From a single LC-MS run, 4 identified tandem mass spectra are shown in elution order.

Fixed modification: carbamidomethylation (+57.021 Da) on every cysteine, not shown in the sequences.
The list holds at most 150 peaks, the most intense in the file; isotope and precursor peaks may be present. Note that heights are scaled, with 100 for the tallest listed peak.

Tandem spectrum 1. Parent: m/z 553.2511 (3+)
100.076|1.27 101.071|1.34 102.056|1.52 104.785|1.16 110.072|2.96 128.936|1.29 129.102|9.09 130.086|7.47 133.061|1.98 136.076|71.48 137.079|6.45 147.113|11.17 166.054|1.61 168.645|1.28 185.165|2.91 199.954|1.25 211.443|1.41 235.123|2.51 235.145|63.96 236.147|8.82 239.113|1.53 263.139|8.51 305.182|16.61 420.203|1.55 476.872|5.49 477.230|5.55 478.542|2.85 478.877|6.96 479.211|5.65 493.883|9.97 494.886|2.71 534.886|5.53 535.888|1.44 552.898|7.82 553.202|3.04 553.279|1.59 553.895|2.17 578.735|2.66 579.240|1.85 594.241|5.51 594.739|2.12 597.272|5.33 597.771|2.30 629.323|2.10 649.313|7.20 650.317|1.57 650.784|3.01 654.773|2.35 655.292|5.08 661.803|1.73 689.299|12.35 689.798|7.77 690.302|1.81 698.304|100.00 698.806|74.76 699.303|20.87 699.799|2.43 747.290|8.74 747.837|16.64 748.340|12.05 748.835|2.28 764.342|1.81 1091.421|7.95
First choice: YVSDREGSDATGDGTK
Match confidence: 99%
Interpreted peaks: imm(E) = 102.056, y1-H2O = 129.102, y1-NH3 = 130.086, imm(Y) = 136.076, imm(Y) 13C = 137.079, y1 = 147.113, a2 = 235.145, a2 13C = 236.147, b2 = 263.139, y3 = 305.182, y5 = 477.230, y12++ = 597.272, y12++ 13C = 597.771, y7 = 649.313, y7 13C = 650.317, y14-H2O++ = 689.299, y14-H2O++ 13C = 689.798, y14-H2O++ 13C2 = 690.302, y14++ = 698.304, y14++ 13C = 698.806, y14++ 13C2 = 699.303, y14++ 13C3 = 699.799, y15++ = 747.837, y15++ 13C = 748.340, y15++ 13C2 = 748.835, y8 = 764.342

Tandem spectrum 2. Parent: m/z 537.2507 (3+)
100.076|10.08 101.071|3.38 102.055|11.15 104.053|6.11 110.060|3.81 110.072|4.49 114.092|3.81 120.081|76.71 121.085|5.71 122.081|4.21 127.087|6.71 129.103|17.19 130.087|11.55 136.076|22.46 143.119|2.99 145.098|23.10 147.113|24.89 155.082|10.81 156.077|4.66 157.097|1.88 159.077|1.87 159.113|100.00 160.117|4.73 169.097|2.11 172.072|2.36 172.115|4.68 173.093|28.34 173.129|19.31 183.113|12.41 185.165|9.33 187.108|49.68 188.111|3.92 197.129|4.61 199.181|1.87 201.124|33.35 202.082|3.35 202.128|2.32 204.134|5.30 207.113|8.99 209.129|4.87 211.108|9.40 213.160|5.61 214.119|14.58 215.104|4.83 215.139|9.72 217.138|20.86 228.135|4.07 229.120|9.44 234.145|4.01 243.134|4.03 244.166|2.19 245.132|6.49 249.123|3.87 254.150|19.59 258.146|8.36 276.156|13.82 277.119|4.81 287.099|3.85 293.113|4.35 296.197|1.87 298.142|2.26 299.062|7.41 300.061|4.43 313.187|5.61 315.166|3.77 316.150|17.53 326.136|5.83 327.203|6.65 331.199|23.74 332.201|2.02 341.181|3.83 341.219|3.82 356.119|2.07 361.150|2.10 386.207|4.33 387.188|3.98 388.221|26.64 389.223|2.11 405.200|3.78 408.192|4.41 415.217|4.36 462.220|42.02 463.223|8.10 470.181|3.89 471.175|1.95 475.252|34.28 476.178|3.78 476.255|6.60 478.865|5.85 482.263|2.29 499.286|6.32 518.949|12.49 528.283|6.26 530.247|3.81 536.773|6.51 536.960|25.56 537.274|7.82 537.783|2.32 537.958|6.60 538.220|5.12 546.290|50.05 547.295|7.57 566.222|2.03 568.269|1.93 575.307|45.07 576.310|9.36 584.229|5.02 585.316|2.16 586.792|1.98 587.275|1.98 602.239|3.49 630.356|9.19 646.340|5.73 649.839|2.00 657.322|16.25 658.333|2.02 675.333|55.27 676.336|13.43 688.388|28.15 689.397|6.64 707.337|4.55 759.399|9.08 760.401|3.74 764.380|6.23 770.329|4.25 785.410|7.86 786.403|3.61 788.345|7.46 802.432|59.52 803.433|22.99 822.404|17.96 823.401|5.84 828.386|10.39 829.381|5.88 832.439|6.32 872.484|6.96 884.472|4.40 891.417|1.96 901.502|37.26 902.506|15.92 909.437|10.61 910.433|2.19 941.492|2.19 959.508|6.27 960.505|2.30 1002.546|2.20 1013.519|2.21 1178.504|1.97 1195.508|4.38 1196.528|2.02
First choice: SVEVDGNSFEASGPSK
Match confidence: 99%
Interpreted peaks: imm(E) = 102.055, imm(F) = 120.081, imm(F) 13C = 121.085, int GP-CO = 127.087, y1-H2O = 129.103, y1-NH3 = 130.087, y1 = 147.113, int GP = 155.082, y3-H2O++ = 157.097, int AS = 159.077, a2 = 159.113, a2 13C = 160.117, b2-H2O = 169.097, int GN = 172.072, b2 = 187.108, b2 13C = 188.111, int VE-CO = 201.124, int NS = 202.082, int VE-CO 13C = 202.128, int VE-H2O = 211.108, int VD = 215.104, int VE = 229.120, y2 = 234.145, int FE-CO = 249.123, int FE = 277.119, int DGN = 287.099, b3-H2O = 298.142, y3-H2O = 313.187, b3 = 316.150, y3 = 331.199, y3 13C = 332.201, y4 = 388.221, y4 13C = 389.223, b4 = 415.217, y5 = 475.252, y5 13C = 476.255, y6-H2O = 528.283, b5 = 530.247, y6 = 546.290, y6 13C = 547.295, b6 = 587.275, y7-H2O = 657.322, y7 = 675.333, y7 13C = 676.336, b8-H2O = 770.329, b8 = 788.345, y8 = 822.404, y8 13C = 823.401, y9-H2O = 891.417, y9 = 909.437, y9 13C = 910.433, y12-NH3 = 1178.504

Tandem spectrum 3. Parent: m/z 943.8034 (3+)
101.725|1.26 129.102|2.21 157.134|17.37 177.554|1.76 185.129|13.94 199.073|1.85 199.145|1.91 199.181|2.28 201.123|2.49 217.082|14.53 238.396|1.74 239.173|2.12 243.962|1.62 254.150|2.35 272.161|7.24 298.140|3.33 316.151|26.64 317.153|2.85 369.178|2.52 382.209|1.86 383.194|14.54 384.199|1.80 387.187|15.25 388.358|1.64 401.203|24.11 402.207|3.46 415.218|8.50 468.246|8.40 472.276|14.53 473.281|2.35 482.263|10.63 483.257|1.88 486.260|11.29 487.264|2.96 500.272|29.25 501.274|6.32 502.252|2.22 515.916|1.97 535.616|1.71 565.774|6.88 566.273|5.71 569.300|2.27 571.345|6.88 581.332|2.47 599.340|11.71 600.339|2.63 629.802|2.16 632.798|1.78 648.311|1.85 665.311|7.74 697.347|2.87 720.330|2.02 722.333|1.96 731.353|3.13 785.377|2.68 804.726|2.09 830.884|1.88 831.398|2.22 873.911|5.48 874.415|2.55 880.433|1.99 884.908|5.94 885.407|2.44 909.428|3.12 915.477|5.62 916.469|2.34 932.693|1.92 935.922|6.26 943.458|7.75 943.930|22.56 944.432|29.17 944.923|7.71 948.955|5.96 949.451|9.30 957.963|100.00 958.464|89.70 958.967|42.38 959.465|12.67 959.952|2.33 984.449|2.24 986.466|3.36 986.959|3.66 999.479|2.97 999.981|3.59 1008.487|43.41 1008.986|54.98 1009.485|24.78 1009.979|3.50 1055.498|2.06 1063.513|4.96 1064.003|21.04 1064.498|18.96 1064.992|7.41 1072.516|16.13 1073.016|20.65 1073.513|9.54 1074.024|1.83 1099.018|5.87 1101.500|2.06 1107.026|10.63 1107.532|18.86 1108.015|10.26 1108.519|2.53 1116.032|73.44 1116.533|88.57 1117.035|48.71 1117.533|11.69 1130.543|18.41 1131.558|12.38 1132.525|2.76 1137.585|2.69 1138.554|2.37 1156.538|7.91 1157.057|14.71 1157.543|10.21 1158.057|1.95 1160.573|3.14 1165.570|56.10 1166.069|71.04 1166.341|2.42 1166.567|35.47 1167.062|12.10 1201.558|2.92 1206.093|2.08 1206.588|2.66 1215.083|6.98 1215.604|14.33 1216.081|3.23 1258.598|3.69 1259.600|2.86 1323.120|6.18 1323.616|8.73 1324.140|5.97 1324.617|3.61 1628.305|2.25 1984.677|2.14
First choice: AISEVVSQTPASTTQAGAPPRDTSQSDK
Match confidence: 99%
Interpreted peaks: y1-H2O = 129.102, a2 = 157.134, b2 = 185.129, int SE-H2O = 199.073, int VV = 199.145, int IS = 201.123, int SE = 217.082, b3-H2O = 254.150, b3 = 272.161, int SEV-H2O = 298.140, int SEV = 316.151, int SEV 13C = 317.153, b4-H2O = 383.194, b4-H2O 13C = 384.199, b4 = 401.203, b4 13C = 402.207, int SEVV = 415.218, a5 = 472.276, a5 13C = 473.281, b5-H2O = 482.263, b5 = 500.272, b5 13C = 501.274, y10++ = 565.774, y10++ 13C = 566.273, a6 = 571.345, b6-H2O = 581.332, b6 = 599.340, b6 13C = 600.339, y12++ = 629.802, y6 = 665.311, y17++ = 873.911, y17++ 13C = 874.415, y18++ = 909.428, b9 = 915.477, y19-H2O++ = 948.955, y19-NH3++ = 949.451, y19++ = 957.963, y19++ 13C = 958.464, y19++ 13C2 = 958.967, y19++ 13C3 = 959.465, y20-H2O++ = 999.479, y20-H2O++ 13C = 999.981, y20++ = 1008.487, y20++ 13C = 1008.986, y20++ 13C2 = 1009.485, y20++ 13C3 = 1009.979, y21-H2O++ = 1063.513, y21-NH3++ = 1064.003, y21-NH3++ 13C = 1064.498, y21-NH3++ 13C2 = 1064.992, y21++ = 1072.516, y21++ 13C = 1073.016, y21++ 13C2 = 1073.513, y21++ 13C3 = 1074.024, y22-H2O++ = 1107.026, y22-NH3++ = 1107.532, y22++ = 1116.032, y22++ 13C = 1116.533, y22++ 13C2 = 1117.035, y22++ 13C3 = 1117.533, y10 = 1130.543, y23-NH3++ = 1157.057, y23++ = 1165.570, y23++ 13C = 1166.069, y23++ 13C2 = 1166.567, y23++ 13C3 = 1167.062, y24-H2O++ = 1206.093, y24-H2O++ 13C = 1206.588, y24++ = 1215.083, y12 = 1258.598, y12 13C = 1259.600, y26++ = 1323.120, y26++ 13C = 1323.616

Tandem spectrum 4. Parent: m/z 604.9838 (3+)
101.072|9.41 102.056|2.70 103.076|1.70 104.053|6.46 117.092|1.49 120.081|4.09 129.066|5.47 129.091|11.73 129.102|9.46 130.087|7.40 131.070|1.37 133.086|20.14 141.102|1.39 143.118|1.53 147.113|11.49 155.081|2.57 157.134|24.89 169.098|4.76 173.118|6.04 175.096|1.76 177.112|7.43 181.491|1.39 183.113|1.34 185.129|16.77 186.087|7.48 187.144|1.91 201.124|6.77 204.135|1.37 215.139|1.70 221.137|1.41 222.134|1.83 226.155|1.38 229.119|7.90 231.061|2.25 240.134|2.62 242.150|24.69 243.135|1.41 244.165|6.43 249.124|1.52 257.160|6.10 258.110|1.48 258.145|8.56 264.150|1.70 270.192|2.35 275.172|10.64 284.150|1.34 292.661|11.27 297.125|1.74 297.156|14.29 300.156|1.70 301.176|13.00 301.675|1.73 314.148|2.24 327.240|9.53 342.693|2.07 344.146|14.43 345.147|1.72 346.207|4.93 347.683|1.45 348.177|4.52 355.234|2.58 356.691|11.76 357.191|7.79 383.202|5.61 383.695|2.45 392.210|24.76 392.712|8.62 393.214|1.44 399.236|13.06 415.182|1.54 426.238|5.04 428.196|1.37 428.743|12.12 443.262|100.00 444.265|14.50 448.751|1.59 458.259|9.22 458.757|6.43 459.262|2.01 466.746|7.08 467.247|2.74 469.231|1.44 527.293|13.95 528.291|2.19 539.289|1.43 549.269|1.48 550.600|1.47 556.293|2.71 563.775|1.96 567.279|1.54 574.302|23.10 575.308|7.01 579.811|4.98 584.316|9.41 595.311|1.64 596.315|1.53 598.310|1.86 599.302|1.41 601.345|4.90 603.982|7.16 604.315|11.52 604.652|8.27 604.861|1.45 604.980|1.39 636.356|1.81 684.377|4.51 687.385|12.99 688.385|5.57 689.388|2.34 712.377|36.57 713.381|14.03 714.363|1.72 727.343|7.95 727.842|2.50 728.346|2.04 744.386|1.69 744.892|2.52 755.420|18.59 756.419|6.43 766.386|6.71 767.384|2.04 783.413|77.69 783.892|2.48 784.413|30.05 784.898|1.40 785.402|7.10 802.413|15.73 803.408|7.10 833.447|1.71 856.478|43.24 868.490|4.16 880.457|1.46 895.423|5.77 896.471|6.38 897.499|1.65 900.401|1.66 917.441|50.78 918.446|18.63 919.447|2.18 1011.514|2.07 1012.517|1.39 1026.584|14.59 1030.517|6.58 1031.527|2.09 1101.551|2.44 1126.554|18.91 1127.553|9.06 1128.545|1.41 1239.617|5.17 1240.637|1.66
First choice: RLEQGQAIDDLMPAQK
Match confidence: 99%
Interpreted peaks: imm(Q) = 101.072, imm(E) = 102.056, imm(M) = 104.053, y1-H2O = 129.102, y1-NH3 = 130.087, int PA-CO = 141.102, y1 = 147.113, int AI-CO = 157.134, int PA = 169.098, int AI = 185.129, int QG = 186.087, int ID-CO = 201.124, int LE-CO = 215.139, y4++ = 222.134, int ID = 229.119, int DD = 231.061, int LE = 243.135, y2-H2O = 257.160, int EQ = 258.110, y2-NH3 = 258.145, b4++ = 264.150, b2 = 270.192, y2 = 275.172, b5-NH3++ = 284.150, b5++ = 292.661, int PAQ = 297.156, int AID = 300.156, int QGQ = 314.148, int IDD = 344.146, int IDD 13C = 345.147, y3 = 346.207, b6-H2O++ = 347.683, b6-NH3++ = 348.177, b6++ = 356.691, b6++ 13C = 357.191, b7-H2O++ = 383.202, b7-NH3++ = 383.695, b7++ = 392.210, b7++ 13C = 392.712, b7++ 13C2 = 393.214, b3 = 399.236, int AIDD = 415.182, y4-NH3 = 426.238, int MPAQ = 428.196, y4 = 443.262, y4 13C = 444.265, b8++ = 448.751, b4 = 527.293, b4 13C = 528.291, b10++ = 563.775, y5 = 574.302, y5 13C = 575.308, b5 = 584.316, prec-NH3+++ = 599.302, prec+++ = 604.980, a6 = 684.377, y6 = 687.385, y6 13C = 688.385, y6 13C2 = 689.388, b6 = 712.377, b6 13C = 713.381, a7 = 755.420, a7 13C = 756.419, b7-NH3 = 766.386, b7-NH3 13C = 767.384, b7 = 783.413, b7 13C = 784.413, y7 = 802.413, y8-NH3 = 900.401, y8 = 917.441, y8 13C = 918.446, y8 13C2 = 919.447, b9 = 1011.514, b9 13C = 1012.517, y9 = 1030.517, y9 13C = 1031.527, y10 = 1101.551, b10 = 1126.554, b10 13C = 1127.553, b11 = 1239.617

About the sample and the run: Sample species: Homo sapiens. The sample: material: colorectal tissue, microdissected cells (FFPE); clinical group: adenoma. The peptide ions were fragmented by HCD.